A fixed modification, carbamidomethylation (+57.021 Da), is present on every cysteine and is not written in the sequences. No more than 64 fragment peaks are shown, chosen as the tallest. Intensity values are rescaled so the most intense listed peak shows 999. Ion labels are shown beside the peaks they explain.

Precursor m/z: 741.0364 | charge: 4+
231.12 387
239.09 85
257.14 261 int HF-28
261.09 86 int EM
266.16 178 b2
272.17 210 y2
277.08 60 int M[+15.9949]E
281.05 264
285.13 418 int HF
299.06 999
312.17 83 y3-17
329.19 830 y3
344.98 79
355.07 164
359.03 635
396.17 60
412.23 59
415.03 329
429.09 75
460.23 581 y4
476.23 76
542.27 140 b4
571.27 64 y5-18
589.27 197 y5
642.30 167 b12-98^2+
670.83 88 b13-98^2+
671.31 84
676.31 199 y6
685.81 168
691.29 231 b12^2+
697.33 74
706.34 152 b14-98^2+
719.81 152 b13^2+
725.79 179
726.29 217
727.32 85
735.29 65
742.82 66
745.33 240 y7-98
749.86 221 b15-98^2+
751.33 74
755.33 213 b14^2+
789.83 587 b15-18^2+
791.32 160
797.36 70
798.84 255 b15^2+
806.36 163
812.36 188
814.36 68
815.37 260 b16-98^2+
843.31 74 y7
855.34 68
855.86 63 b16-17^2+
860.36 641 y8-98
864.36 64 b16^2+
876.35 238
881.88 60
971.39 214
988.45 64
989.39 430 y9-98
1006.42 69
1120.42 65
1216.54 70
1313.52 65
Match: KHFESTGRAS[+79.9663]AEGASMM[+15.9949]EDS[+79.9663]SEMGPR 50%; else KHFES[+79.9663]TGRASAEGASMM[+15.9949]EDS[+79.9663]SEMGPR 35%; else KHFEST[+79.9663]GRASAEGASMM[+15.9949]EDS[+79.9663]SEMGPR 10%
Positional isomers that this scan does not fully resolve.
Observed mass: 2960.116 Da

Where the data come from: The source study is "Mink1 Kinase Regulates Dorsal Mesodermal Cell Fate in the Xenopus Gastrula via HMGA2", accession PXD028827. Organism: Xenopus tropicalis. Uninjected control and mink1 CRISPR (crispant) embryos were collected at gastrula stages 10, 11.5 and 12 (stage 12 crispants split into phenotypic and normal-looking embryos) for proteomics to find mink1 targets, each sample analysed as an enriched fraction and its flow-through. Recorded for this sample: material: whole embryo lysate, soluble fraction; genotype: wild type; treatment: uninjected control; time: stage 11.5. Note that the instrument was LTQ Orbitrap Elite.